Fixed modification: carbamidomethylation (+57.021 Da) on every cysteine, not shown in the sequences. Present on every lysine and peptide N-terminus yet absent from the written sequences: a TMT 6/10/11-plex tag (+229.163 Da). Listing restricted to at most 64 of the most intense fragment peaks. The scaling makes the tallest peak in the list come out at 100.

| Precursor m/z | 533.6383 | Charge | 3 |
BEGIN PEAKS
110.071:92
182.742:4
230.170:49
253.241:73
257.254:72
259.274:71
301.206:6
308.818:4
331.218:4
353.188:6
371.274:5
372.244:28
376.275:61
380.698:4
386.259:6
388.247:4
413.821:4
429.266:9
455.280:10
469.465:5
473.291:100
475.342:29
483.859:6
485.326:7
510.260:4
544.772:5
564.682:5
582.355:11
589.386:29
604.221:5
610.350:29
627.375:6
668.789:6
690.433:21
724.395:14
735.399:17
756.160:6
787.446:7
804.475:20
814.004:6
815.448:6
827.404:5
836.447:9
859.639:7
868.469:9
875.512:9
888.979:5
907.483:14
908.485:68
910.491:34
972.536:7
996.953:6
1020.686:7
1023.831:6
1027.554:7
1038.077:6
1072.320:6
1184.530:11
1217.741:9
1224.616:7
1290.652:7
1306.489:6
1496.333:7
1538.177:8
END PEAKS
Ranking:
  AATHNANTNVK: 99%
Molecular formula: C62[13C]8H117N19[15N]2O21; Monoisotopic mass: 1597.8942 Da; Precursor error: -0.7 ppm; Explained intensity: 47%; Bonds covered: 10 of 10; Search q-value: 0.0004; From protein: Kinesin-like protein 6 (MGAL_10B076304, A0A8B6FW02); Protein positions: 850-860; Order not shown by the fragments: none
Annotation: 110.071 immonium H | 230.170 cleaved tag | 301.206 b1 | 372.244 b2 | 376.275 y1 | 455.280 b3-H2O | 473.291 b3 | 475.342 y2 | 582.355 a4 | 589.386 y3 | 610.350 b4 | 690.433 y4 | 724.395 b5 | 787.446 y5-NH3 | 804.475 y5 | 875.512 y6 | 972.536 y7-NH3

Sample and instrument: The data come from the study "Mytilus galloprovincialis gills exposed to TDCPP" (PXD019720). The sample originates from Mytilus galloprovincialis. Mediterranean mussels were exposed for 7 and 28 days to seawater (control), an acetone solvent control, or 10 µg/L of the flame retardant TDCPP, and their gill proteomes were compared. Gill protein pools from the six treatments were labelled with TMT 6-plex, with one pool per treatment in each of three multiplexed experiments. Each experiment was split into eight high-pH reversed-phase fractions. Experimental condition: run type: fraction series; material: gills; mixed conditions: control, solvent control (acetone) and TDCPP 10 µg/L at 7 and 28 days; extract: high pH reversed-phase peptide fraction; fraction: fraction 5. The protein sample was treated with trypsin for digestion. Mass spectrometer used: LTQ Orbitrap Elite.